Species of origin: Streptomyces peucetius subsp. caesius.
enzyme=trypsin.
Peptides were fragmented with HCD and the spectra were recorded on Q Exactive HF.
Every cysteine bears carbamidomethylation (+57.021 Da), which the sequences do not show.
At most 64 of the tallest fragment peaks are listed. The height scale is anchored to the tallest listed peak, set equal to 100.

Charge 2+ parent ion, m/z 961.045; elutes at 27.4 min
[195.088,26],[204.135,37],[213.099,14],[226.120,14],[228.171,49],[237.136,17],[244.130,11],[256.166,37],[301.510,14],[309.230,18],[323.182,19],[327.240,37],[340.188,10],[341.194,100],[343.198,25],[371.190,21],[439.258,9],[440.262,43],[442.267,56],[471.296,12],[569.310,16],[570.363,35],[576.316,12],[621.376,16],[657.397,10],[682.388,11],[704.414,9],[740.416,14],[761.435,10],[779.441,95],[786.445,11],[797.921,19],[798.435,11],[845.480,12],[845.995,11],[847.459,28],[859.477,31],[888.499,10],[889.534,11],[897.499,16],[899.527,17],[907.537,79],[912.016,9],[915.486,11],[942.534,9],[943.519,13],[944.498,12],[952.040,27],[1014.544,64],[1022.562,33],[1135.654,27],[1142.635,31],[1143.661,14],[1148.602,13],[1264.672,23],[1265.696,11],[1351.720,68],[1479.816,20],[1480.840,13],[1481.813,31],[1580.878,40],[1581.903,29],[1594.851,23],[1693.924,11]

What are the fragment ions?
204.14 is y2 +GK; 341.19 is y3 +H; 440.26 is y4 +V; 569.31 is y5 +E; 682.39 is y6 +L; 779.44 is y7 +P; 907.54 is y8 +K; 1022.56 is y9 +D; 1135.65 is y10 +L; 1264.67 is y11 +E; 1351.72 is y12 +S; 1479.82 is y13 +K; 740.42 is y13^2; 1594.85 is y14 +D; 797.92 is y14^2; 1693.92 is y15 +V; 847.46 is y15^2; 228.17 is b2 +VK; 327.24 is b3 +V; 442.27 is b4 +D; 570.36 is b5 +K; 657.40 is b6 +S; 786.45 is b7 +E; 899.53 is b8 +L; 1014.54 is b9 +D; 1142.64 is b10 +K; 1481.81 is b13 +PLE; 1580.88 is b14 +V; 859.48 is b15^2 +H; 323.18 is y3-H2O; 761.44 is y7-H2O; 889.53 is y8-H2O; 309.23 is b3-H2O; 952.04 is precursor-H2O^2; 195.09 is HG internal; 237.14 is VH internal; 244.13 is DK internal; 340.19 is PLE internal; 343.20 is KVD internal; 439.26 is PLEV internal; 471.30 is KVDK internal; 576.32 is PLEVH internal

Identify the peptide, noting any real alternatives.
VKVDKSELDKPLEVHGK
How sure: high, 99%
Also possible: n/a

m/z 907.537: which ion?
The identity of the m/z 907.537 peak is y8: the last 8 residues (KPLEVHGK), charge 1+.

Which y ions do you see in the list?
y2, y3, y4, y5, y6, y7, y8, y9, y10, y11, y12, y13, y14 and y15.